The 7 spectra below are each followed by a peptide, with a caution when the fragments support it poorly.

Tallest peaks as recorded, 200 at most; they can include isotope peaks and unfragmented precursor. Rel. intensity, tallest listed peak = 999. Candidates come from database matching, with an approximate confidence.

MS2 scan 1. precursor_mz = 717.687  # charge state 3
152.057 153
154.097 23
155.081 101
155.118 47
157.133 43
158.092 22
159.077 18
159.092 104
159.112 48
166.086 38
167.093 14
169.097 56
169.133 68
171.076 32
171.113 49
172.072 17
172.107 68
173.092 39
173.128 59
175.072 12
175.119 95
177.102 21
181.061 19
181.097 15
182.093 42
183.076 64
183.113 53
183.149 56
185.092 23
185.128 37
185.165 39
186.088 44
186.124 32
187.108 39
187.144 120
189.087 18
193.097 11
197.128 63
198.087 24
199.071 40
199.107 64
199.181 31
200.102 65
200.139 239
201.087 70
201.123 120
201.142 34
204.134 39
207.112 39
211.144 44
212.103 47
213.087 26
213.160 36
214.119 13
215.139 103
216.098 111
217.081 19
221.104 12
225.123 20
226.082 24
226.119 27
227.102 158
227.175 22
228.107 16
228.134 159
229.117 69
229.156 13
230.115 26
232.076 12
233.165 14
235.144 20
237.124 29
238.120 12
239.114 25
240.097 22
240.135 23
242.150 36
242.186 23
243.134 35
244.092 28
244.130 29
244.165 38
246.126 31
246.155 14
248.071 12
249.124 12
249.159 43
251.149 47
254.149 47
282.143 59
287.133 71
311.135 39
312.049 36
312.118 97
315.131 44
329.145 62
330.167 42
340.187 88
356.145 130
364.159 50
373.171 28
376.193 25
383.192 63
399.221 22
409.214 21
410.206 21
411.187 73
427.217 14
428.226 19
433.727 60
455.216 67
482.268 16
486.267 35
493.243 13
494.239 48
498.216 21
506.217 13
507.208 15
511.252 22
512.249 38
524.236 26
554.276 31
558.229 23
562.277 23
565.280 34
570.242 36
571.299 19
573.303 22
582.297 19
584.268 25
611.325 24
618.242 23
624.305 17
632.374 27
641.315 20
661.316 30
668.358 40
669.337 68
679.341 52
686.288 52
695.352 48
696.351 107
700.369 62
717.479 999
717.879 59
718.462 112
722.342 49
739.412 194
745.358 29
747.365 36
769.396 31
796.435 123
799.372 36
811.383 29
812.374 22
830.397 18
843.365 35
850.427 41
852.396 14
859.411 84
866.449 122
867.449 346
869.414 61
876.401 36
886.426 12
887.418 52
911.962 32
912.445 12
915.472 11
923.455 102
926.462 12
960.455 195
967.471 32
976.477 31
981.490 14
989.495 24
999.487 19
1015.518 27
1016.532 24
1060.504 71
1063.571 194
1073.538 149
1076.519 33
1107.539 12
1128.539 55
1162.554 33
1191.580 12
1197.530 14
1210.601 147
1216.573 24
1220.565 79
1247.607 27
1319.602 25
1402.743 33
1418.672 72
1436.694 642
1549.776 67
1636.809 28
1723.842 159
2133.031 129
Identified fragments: 330.167 -> y(3) | 486.267 -> y(4) | 745.358 -> y(6) | 859.411 -> y(7) | 960.455 -> y(8) | 1073.538 -> y(9) | 1210.601 -> y(10) | 1436.694 -> y(12) | 1549.776 -> y(13) | 1636.809 -> y(14) | 1723.842 -> y(15) | 911.962 -> y(16)++ | 976.477 -> y(17)++ | 200.102 -> b(2) | 329.145 -> b(3) | 661.316 -> y(11)-H2O++ | 1418.672 -> y(12)-H2O | 967.471 -> y(17)-H2O++ | 182.093 -> b(2)-H2O | 183.076 -> b(2)-NH3 | 311.135 -> b(3)-H2O | 312.118 -> b(3)-NH3 | 410.206 -> b(4)-H2O | 411.187 -> b(4)-NH3 | 498.216 -> b(5)-NH3 | 584.268 -> b(6)-H2O | 923.455 -> b(9)-H2O | 1060.504 -> b(10)-H2O | 172.107 -> a(2) | 340.187 -> internal IPE | 364.159 -> internal PEH | 427.217 -> internal SIPE
Proposed peptide: QAEVSSIPEHLTNC(+57.02)VRPDV
Assignment confidence: 98%
Share of listed intensity explained: 24%
Backbone bonds with an ion: 13 of 18
Protein's organism: Mus musculus

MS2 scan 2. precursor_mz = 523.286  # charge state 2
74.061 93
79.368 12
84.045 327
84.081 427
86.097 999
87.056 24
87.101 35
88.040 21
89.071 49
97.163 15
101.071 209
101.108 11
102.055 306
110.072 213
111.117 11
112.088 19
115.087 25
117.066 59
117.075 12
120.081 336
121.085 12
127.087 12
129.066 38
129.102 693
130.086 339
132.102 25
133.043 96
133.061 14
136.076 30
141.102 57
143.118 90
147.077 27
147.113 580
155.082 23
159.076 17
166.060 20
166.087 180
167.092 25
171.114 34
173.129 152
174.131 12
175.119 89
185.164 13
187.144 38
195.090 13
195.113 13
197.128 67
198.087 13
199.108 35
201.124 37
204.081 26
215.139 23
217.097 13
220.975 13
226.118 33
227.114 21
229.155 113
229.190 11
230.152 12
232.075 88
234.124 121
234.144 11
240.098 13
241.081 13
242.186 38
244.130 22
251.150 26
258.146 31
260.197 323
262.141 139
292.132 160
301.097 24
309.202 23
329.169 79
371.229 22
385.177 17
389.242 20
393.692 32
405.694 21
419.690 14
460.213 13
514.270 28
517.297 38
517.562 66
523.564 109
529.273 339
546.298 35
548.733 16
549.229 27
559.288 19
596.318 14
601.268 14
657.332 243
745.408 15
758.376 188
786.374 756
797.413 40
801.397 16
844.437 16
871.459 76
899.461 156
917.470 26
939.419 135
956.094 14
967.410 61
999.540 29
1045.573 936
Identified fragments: 147.113 -> y(1) | 260.197 -> y(2) | 389.242 -> y(3) | 517.297 -> y(4) | 745.408 -> y(6) | 529.273 -> b(4) | 657.332 -> b(5) | 329.169 -> b(5)++ | 786.374 -> b(6) | 393.692 -> b(6)++ | 899.461 -> b(7) | 129.102 -> y(1)-H2O | 130.086 -> y(1)-NH3 | 242.186 -> y(2)-H2O | 371.229 -> y(3)-H2O | 385.177 -> b(6)-NH3++ | 117.066 -> a(1) | 758.376 -> a(6) | 871.459 -> a(7) | 84.045 -> imm(E-H2O) | 84.081 -> imm(K-NH3) | 86.097 -> imm(L/I) | 88.040 -> imm(D) | 101.071 -> imm(Q) | 101.108 -> imm(K) | 102.055 -> imm(E) | 112.088 -> imm(R-NH3) | 87.101 -> imm(L/I) iso1
Proposed peptide: (+57.02)-SRLDQELK
Assignment confidence: 30%

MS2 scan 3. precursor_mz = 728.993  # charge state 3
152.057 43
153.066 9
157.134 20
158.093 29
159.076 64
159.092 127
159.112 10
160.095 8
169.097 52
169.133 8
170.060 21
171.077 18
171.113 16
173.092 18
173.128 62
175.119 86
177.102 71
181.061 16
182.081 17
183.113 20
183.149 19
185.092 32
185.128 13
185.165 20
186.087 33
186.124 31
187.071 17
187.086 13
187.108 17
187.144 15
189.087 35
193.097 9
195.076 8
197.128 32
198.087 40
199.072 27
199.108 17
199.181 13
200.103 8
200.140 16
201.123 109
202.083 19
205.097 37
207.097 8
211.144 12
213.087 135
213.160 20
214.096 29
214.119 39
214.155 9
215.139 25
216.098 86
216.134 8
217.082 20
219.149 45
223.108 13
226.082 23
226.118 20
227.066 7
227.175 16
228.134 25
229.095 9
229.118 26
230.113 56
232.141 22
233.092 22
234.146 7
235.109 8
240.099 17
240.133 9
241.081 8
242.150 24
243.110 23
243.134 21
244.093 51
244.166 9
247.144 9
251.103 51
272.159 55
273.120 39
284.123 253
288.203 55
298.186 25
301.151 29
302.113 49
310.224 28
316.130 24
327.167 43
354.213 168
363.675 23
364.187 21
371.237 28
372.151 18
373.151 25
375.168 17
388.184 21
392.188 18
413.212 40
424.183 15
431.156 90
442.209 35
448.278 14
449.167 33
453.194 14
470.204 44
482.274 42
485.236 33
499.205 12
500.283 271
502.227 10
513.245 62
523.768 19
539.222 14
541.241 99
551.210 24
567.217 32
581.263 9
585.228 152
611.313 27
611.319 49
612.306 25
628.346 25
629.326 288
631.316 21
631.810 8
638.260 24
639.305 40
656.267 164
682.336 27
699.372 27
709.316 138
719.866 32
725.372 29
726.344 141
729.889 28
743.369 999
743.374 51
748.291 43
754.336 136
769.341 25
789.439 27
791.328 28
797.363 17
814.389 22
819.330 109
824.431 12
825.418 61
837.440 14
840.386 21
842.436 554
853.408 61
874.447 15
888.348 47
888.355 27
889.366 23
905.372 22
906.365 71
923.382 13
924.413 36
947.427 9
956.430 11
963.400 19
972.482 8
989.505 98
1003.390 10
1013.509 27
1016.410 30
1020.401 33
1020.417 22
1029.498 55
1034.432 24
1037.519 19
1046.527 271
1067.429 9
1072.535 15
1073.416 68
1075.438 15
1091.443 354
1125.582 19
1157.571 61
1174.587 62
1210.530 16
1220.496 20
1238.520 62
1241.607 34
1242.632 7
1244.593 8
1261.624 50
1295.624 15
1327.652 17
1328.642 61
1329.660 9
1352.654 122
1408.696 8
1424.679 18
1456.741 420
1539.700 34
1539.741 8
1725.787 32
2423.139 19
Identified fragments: no assignments
Proposed peptide: no reliable match

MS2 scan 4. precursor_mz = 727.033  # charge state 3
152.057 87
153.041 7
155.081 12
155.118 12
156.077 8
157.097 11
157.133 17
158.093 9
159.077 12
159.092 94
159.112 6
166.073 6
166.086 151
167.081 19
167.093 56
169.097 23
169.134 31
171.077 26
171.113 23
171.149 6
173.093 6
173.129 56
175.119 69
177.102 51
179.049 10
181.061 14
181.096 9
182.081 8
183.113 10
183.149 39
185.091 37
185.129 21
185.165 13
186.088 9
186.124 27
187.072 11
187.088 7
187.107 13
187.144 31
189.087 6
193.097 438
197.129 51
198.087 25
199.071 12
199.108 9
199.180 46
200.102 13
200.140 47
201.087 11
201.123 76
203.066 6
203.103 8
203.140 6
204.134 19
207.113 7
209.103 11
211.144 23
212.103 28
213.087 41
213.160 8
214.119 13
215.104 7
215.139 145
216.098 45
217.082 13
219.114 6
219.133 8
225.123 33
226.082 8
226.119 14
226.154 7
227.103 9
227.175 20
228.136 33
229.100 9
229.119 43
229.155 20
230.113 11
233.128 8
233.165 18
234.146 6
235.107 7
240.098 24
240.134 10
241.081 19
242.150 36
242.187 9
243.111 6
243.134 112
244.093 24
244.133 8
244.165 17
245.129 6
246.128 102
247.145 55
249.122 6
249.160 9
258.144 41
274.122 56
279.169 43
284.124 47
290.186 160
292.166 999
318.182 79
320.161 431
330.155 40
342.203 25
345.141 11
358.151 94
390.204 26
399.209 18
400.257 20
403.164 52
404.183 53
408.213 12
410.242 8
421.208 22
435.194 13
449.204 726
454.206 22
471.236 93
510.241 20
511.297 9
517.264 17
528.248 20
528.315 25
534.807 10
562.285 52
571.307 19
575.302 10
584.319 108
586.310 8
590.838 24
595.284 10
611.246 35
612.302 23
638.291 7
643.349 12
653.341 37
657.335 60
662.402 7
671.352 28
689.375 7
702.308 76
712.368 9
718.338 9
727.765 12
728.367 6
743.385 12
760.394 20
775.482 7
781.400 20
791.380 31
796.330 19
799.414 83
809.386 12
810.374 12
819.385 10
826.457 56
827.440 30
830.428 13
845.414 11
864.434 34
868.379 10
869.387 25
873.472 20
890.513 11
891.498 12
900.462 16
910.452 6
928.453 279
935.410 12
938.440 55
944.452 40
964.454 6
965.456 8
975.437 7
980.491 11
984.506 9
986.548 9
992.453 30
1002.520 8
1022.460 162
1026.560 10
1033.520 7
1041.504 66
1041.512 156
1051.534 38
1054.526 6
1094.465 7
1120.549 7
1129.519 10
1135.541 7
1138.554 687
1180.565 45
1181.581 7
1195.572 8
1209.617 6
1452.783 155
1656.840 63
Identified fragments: 400.257 -> y(4) | 528.315 -> y(5) | 944.452 -> y(8) | 1041.504 -> y(9) | 1138.554 -> y(10) | 358.151 -> b(2) | 471.236 -> b(3) | 584.319 -> b(4) | 671.352 -> b(5) | 799.414 -> b(6) | 928.453 -> b(7) | 229.155 -> y(2)-NH3 | 1120.549 -> y(10)-H2O | 653.341 -> b(5)-H2O | 781.400 -> b(6)-H2O | 167.093 -> a(1) | 330.155 -> a(2) | 900.462 -> a(7) | 345.141 -> internal SQE | 611.246 -> internal PPDWD | 159.092 -> imm(W)
Proposed peptide: (+57.02)-HYLLSQEIPPDWDQGPVK
Assignment confidence: 60%
Alternatives: H(+57.02)YLLSQEIPPDWDQGPVK 10%
These differ only in where the modification sits.

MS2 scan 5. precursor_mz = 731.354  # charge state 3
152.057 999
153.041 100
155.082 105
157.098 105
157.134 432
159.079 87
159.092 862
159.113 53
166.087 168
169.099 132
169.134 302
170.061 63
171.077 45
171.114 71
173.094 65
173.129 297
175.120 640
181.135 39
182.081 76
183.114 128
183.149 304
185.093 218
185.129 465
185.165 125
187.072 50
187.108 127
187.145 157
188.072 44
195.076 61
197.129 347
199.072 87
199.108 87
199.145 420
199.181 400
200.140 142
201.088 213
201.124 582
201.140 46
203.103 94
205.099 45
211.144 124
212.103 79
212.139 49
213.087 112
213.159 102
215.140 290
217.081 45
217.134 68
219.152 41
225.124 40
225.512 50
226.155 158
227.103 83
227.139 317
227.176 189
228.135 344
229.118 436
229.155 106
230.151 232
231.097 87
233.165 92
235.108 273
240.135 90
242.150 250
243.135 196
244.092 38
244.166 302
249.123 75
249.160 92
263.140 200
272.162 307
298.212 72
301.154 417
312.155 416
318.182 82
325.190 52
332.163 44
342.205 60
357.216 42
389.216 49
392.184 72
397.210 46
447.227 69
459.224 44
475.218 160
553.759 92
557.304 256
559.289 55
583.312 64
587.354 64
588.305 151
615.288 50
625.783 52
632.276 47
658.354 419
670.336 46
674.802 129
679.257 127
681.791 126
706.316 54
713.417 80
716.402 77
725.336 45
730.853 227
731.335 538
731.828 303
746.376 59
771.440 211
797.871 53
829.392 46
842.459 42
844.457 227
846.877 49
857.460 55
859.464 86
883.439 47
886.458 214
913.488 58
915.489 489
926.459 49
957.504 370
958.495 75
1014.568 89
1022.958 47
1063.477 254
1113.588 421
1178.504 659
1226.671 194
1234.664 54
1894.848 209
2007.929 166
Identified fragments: 175.120 -> y(1) | 587.354 -> y(5) | 716.402 -> y(6) | 844.457 -> y(8) | 915.489 -> y(9) | 1014.568 -> y(10) | 797.871 -> y(15)++ | 1894.848 -> y(18) | 2007.929 -> y(19) | 185.129 -> b(2) | 298.212 -> b(3) | 1063.477 -> b(10) | 1178.504 -> b(11) | 846.877 -> y(16)-NH3++ | 157.134 -> a(2)
Proposed peptide: ALINADELANDVAGAEALLDR + a calcium ion in place of two protons (+37.947 Da) (site open)
Assignment confidence: 90%
Protein's organism: Mus musculus

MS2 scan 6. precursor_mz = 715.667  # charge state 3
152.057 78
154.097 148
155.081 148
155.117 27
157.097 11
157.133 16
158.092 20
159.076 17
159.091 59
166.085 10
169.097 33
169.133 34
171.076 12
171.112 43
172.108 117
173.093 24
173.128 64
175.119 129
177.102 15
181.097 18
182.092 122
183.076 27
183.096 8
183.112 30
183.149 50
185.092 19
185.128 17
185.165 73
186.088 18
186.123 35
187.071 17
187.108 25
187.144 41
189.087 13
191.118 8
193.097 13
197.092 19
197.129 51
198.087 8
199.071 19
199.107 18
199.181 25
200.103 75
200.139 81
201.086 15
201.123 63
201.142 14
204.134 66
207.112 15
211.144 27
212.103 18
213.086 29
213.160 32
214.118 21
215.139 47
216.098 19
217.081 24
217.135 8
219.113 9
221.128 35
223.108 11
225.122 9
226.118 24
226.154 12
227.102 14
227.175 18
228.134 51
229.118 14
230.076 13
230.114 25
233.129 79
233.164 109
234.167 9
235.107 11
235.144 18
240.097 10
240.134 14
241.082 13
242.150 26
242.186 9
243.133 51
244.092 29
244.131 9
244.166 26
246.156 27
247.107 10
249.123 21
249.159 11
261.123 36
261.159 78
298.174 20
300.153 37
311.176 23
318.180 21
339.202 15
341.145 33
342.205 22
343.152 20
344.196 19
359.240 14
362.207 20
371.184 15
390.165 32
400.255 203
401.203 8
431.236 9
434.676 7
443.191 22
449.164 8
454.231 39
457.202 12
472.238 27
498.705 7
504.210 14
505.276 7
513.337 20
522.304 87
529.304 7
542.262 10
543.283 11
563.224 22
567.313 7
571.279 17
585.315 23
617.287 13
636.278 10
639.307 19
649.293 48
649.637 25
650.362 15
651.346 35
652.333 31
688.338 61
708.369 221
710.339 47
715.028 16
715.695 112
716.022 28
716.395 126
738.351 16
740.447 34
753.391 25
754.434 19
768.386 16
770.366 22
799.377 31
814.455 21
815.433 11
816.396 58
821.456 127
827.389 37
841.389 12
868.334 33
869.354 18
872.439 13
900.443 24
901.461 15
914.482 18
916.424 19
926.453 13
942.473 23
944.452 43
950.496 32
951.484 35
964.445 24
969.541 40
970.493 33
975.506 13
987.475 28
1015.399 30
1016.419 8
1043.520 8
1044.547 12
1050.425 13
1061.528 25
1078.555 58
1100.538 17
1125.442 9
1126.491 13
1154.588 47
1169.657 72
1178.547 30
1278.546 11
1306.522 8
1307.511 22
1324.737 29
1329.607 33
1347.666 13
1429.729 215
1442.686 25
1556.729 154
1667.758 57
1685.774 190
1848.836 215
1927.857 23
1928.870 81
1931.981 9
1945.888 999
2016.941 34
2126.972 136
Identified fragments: 175.119 -> y(1) | 246.156 -> y(2) | 359.240 -> y(3) | 522.304 -> y(4) | 651.346 -> y(5) | 708.369 -> y(6) | 821.456 -> y(7) | 950.496 -> y(8) | 1078.555 -> y(9) | 1329.607 -> y(11) | 1442.686 -> y(12) | 1556.729 -> y(13) | 1685.774 -> y(14) | 1848.836 -> y(15) | 1945.888 -> y(16) | 2016.941 -> y(17) | 200.103 -> b(2) | 816.396 -> b(7) | 158.092 -> y(1)-NH3 | 505.276 -> y(4)-NH3 | 1061.528 -> y(9)-NH3 | 1667.758 -> y(14)-H2O | 1928.870 -> y(16)-NH3 | 964.445 -> y(16)-H2O++ | 182.092 -> b(2)-H2O | 183.076 -> b(2)-NH3 | 443.191 -> b(4)-NH3 | 1050.425 -> b(9)-NH3 | 1306.522 -> b(11)-H2O | 1307.511 -> b(11)-NH3 | 172.108 -> a(2) | 157.133 -> internal LA-CO | 159.076 -> internal GE-CO | 169.097 -> internal AP | 171.112 -> internal LG | 185.128 -> internal LA | 187.071 -> internal GE | 200.139 -> internal NL-CO | 215.139 -> internal EL-CO | 216.098 -> internal EN-CO | 225.122 -> internal EL-H2O | 228.134 -> internal NL | 233.129 -> internal PY-CO | 243.133 -> internal EL | 244.092 -> internal EN | 261.123 -> internal PY | 390.165 -> internal PYE | 504.210 -> internal PYEN | 183.096 -> b(2)-H2O iso1 | 201.142 -> internal NL-CO iso1
Proposed peptide: QAPYENLNDQELGEYLAR and a sodium ion in place of a proton (+21.982 Da), position not fixed by the fragments
Assignment confidence: 90%
Protein's organism: Mus musculus

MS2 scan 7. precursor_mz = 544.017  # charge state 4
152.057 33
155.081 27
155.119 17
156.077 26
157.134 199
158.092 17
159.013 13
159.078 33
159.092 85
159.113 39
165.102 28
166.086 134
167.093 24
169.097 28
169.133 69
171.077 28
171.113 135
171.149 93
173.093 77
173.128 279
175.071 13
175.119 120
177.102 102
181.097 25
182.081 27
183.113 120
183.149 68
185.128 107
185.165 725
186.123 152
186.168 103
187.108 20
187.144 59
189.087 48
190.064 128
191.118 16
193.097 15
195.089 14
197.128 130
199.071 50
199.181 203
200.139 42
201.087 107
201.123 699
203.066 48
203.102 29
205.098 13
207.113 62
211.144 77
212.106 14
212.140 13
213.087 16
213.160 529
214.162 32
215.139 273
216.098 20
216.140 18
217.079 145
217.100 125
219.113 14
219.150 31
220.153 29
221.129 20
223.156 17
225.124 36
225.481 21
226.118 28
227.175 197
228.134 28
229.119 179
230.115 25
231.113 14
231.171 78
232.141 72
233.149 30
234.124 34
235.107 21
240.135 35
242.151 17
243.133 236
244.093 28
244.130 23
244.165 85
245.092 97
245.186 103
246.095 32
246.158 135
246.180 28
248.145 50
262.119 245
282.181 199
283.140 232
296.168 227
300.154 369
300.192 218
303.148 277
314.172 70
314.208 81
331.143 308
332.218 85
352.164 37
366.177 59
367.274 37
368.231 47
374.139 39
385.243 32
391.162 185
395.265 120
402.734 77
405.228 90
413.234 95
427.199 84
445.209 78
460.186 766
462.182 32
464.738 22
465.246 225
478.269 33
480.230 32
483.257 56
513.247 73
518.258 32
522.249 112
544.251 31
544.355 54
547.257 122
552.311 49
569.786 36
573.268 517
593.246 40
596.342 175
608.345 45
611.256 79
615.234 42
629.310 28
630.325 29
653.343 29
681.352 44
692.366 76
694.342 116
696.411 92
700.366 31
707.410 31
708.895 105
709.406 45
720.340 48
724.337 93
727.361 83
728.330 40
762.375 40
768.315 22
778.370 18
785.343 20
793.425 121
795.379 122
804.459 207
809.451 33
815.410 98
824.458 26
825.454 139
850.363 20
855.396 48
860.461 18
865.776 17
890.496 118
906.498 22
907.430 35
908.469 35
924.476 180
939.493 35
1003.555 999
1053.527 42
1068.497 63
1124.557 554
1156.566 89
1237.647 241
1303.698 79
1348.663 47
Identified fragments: 552.311 -> y(4) | 681.352 -> y(5) | 809.451 -> y(6) | 405.228 -> y(6)++ | 924.476 -> y(7) | 1053.527 -> y(8) | 1124.557 -> y(9) | 1237.647 -> y(10) | 727.361 -> y(12)++ | 331.143 -> b(2) | 460.186 -> b(3) | 573.268 -> b(4) | 720.340 -> b(5) | 518.258 -> y(8)-H2O++ | 1348.663 -> y(11)-H2O | 190.064 -> a(1) | 303.148 -> a(2) | 314.172 -> internal ELA
Proposed peptide: (+57.02)-C(+57.02)LELFSELAEDKENYKK
Assignment confidence: 75%

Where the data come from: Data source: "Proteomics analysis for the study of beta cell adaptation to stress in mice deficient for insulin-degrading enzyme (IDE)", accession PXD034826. Biological source: Mus musculus. Enzyme: trypsin. Recorded on timsTOF. Fragment m/z values are singly charged equivalents where a charge could be assigned, and as recorded otherwise.